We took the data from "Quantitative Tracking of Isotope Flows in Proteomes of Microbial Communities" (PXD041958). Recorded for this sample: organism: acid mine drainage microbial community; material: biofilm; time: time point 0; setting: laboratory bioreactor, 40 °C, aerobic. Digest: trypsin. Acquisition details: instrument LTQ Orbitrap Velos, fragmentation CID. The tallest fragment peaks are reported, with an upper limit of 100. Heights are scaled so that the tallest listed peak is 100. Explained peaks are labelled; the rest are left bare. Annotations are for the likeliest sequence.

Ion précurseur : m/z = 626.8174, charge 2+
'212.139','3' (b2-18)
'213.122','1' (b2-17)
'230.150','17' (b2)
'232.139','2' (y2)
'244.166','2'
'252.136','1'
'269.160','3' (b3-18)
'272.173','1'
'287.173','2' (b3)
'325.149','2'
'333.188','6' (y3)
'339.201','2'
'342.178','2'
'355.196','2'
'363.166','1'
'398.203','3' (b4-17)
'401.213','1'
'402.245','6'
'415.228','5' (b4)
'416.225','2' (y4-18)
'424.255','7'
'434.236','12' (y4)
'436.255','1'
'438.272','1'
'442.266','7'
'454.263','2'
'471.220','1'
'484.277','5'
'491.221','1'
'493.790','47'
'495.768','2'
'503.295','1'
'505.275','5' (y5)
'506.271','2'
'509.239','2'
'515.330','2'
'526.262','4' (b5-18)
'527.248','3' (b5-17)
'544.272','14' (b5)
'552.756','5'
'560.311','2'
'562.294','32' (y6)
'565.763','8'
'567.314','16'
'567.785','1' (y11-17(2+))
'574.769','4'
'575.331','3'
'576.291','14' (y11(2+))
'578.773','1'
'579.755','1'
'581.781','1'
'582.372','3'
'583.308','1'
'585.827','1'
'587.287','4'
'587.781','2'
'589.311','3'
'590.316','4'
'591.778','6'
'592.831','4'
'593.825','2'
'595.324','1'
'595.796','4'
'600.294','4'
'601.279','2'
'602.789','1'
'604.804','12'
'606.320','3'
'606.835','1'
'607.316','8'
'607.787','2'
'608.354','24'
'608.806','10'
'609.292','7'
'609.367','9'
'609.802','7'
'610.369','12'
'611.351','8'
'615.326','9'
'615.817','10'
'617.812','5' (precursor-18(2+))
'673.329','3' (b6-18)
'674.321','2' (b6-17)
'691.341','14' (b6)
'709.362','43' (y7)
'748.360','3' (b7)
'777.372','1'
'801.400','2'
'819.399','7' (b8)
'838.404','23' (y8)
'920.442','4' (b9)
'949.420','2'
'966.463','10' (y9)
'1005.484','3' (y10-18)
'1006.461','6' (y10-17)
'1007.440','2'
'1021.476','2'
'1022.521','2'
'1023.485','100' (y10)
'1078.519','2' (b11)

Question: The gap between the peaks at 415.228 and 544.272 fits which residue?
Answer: For a gap of 129.044, the match is glutamate (E), with residue mass 129.043.

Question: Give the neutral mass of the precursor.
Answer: Multiplying (m/z − 1.00728) by 2 gives a neutral mass of 1251.620 Da.

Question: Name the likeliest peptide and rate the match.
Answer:
* TKGQEFGATTGR (very high, 99%)

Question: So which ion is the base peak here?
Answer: At m/z 1023.485 the ion is y10, which denotes the last 10 residues (GQEFGATTGR), charge 1+.

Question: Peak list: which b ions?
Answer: b2, b3, b4, b5, b6, b7, b8, b9 and b11.

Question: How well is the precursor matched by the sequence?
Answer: The calculated m/z comes out at 626.8177, for an error of -0.4 ppm.